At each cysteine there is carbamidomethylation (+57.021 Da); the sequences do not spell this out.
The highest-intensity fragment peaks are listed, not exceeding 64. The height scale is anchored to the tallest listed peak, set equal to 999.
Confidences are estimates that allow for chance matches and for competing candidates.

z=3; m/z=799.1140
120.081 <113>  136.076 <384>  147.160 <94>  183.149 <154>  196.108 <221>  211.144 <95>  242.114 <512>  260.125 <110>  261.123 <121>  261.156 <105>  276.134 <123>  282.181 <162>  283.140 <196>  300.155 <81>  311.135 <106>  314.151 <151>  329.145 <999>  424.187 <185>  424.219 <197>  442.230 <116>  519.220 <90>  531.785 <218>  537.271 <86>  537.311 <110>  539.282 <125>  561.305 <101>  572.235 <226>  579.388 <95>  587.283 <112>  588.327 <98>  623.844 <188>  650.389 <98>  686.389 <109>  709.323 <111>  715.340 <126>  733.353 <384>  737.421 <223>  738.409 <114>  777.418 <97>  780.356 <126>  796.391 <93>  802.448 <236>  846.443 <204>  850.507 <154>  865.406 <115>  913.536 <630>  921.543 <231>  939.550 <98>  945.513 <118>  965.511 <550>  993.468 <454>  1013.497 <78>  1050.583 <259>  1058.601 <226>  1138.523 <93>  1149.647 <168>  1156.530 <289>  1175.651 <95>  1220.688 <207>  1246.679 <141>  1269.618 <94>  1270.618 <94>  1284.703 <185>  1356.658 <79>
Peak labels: y2 +NK (261.156) | y3 +Y (424.219) | y5 +LI (650.389) | y6 +S (737.421) | y7 +L (850.507) | y8 +A (921.543) | y9 +E (1050.583) | y10 +V (1149.647) | y11 +A (1220.688) | b7 (802.448) | b8 +Y (965.511) | b9++ +P (531.785) | b10 +I (1175.651) | b10++ (588.327) | b11 +A (1246.679) | b11++ (623.844) | internal-PIA (282.181) | internal-AVE (300.155) | imm(Y) (136.076)
Suggested sequence: [+42.0106]-YNGKLIAYPIAVEALSLIYNK
Reliability: 70%
Observed mass: 2394.320 Da

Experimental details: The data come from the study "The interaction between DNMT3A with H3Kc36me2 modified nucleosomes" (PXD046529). Material from Homo sapiens was analysed. Conditions of this sample: material: recombinant DNMT3A1 (1-427) in complex with H3Kc36me2 nucleosomes; treatment: EDC/sulfo-NHS cross-linking; extract: gel bands above DNMT3A1 1-427, tryptic digest. The digest was prepared with trypsin. Instrument = Orbitrap Fusion Lumos.